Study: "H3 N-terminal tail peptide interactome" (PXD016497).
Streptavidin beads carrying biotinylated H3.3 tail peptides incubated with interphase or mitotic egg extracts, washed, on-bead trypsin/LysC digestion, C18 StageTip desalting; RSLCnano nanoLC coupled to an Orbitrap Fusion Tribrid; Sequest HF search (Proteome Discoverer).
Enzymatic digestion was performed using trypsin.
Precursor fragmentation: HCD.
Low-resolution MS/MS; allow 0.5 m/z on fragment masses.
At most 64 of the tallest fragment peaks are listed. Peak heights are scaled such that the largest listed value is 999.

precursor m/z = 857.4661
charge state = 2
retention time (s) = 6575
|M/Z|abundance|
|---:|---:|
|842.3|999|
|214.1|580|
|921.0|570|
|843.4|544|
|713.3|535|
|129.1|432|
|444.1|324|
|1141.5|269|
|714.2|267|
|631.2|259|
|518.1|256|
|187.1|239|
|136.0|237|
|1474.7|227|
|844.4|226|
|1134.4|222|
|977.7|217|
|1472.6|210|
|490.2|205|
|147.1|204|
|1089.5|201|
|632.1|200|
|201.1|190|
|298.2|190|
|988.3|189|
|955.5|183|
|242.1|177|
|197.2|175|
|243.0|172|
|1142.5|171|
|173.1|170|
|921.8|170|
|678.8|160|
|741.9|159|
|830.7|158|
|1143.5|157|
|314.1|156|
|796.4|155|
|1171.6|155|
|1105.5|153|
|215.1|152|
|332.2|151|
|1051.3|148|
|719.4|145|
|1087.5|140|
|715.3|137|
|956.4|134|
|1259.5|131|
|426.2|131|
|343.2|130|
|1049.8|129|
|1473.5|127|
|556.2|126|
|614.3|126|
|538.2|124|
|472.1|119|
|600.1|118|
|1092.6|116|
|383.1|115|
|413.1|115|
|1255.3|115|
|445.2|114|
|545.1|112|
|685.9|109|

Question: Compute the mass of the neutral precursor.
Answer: 1712.918 Da, obtained as 2 × (m/z − 1.00728).

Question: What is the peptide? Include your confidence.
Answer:
* QLPSFWIPSLTPEAK [98%]

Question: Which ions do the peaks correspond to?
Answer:
- 842.3: y8
- 214.1: a2
- 843.4: y8 iso1
- 129.1: y1-H2O
- 444.1: y4
- 1141.5: y10
- 1472.6: y13
- 955.5: y9
- 242.1: b2
- 1142.5: y10 iso1
- 956.4: y9 iso1
- 426.2: b4
- 1473.5: y13 iso1
- 556.2: b5-NH3
- 445.2: y4 iso1
- 545.1: y5

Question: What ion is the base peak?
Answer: mz=842.3; ion=y8; description=the last 8 residues (PSLTPEAK), charge 1+

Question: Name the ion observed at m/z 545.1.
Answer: The peak at m/z 545.1 comes from y5, that is, the last 5 residues (TPEAK), charge 1+.